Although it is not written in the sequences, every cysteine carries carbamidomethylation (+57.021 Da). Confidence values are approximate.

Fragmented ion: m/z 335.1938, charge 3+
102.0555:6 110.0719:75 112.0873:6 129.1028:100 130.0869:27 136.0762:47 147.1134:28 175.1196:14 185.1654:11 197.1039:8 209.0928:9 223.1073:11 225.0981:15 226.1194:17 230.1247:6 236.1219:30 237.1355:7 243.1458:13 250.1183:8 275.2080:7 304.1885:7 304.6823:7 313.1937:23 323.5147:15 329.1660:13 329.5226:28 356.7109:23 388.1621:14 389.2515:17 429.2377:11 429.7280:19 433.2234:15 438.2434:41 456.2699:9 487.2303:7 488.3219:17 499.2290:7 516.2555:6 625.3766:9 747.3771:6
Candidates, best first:
- KYSHVNKK, 0.90
Elemental formula: C45H74N14O12 | Theoretical neutral mass: 1002.5611 Da | Backbone bonds with an ion: 7 of 7 | Protein match: Structural maintenance of chromosomes protein 3 (SMC3, Q9UQE7) | Position in protein: 978-985 | Measured neutral mass: 1002.560 Da | Residues the ladder does not order: none
Annotation:
102.0555 6 ?
110.0719 75 immonium H
112.0873 6 ?
129.1028 100 y_1-18
130.0869 27 y_1-17
136.0762 47 immonium Y
147.1134 28 y_1
175.1196 14 ?
185.1654 11 ?
197.1039 8 internal SH-28
209.0928 9 ?
223.1073 11 ?
225.0981 15 internal SH
226.1194 17 ?
230.1247 6 ?
236.1219 30 ?
237.1355 7 internal HV
243.1458 13 internal NK
250.1183 8 b_4-17^2
275.2080 7 y_2
304.1885 7 ?
304.6823 7 y_5-17^2
313.1937 23 y_5^2
323.5147 15 ?
329.1660 13 ?
329.5226 28 precursor-17^3
356.7109 23 y_6^2
388.1621 14 internal YSH
389.2515 17 y_3
429.2377 11 b_7^2
429.7280 19 y_7-17^2
433.2234 15 ?
438.2434 41 y_7^2
456.2699 9 ?
487.2303 7 internal YSHV
488.3219 17 y_4
499.2290 7 b_4-17
516.2555 6 b_4
625.3766 9 y_5
747.3771 6 ?

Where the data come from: Material from Homo sapiens was analysed. Sample conditions: material: cell line; strain: IGROV1. Cleaved with trypsin. These are HCD spectra.